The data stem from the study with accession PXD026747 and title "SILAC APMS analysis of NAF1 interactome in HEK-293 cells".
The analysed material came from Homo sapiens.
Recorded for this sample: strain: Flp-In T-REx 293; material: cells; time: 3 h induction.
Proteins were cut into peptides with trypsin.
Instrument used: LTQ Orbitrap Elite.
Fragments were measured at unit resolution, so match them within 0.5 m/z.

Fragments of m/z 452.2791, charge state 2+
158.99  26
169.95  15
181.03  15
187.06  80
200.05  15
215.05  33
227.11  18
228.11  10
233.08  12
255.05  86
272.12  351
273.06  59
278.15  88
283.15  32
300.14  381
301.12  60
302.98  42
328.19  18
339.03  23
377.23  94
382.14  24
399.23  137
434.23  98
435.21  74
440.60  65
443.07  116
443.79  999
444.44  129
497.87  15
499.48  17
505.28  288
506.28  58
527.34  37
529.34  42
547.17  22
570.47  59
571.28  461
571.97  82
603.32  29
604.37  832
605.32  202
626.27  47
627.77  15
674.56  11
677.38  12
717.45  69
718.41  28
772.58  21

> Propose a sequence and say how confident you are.
* WLVQVPR[Label:13C(6)]	very high

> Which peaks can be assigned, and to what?
y5	604.37
b2	300.14
a2	272.12
y4	505.28
y5 isotope	605.32
b3	399.23
prec-H2O++	443.07
y3	377.23
y2	278.15
y6	717.45
y4 isotope	506.28
b5	626.27
b4	527.34
b2-NH3	283.15
y6 isotope	718.41
b3-NH3	382.14